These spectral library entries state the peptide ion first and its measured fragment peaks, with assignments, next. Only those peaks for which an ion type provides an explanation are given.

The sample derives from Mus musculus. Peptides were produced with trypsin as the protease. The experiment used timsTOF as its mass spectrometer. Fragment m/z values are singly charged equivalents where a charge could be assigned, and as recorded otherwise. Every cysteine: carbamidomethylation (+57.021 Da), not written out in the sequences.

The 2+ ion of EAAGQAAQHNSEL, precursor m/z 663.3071
101.072 : 100 "Imm-Q"
102.055 : 79 "a1"
110.072 : 90 "Imm-H"
132.102 : 25 "y1"
173.092 : 82 "a2"
183.076 : 41 "b2-H2O"
200.103 : 12 "int. AAG"
201.087 : 77 "b2"
243.134 : 71 "y2-H2O"
254.114 : 59 "b3-H2O"
257.124 : 59 "int. AGQ"
311.134 : 33 "b4-H2O"
328.162 : 66 "int. AAGQ"
439.194 : 19 "b5-H2O"
510.228 : 26 "b6-H2O"
599.275 : 43 "b7"
798.367 : 37 "y7"
869.414 : 51 "y8"
1054.486 : 14 "y10"
Confidence: confident

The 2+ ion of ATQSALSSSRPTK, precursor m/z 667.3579
101.071 : 56 "Imm-Q"
129.102 : 42 "y1-H2O"
145.097 : 7 "a2"
147.113 : 11 "y1"
155.081 : 15 "b2-H2O"
173.092 : 10 "b2"
283.139 : 11 "b3-H2O"
345.213 : 8 "y3"
370.171 : 7 "b4-H2O"
388.182 : 8 "b4"
441.210 : 14 "b5-H2O"
588.351 : 5 "y5"
631.842 : 5 "y12^2+"
675.378 : 17 "y6"
762.411 : 50 "y7"
875.495 : 44 "y8"
946.538 : 20 "y9"
1033.563 : 40 "y10"
1143.605 : 25 "y11-H2O"
1161.630 : 15 "y11"
1333.705 : 100 "parent"
Confidence: confident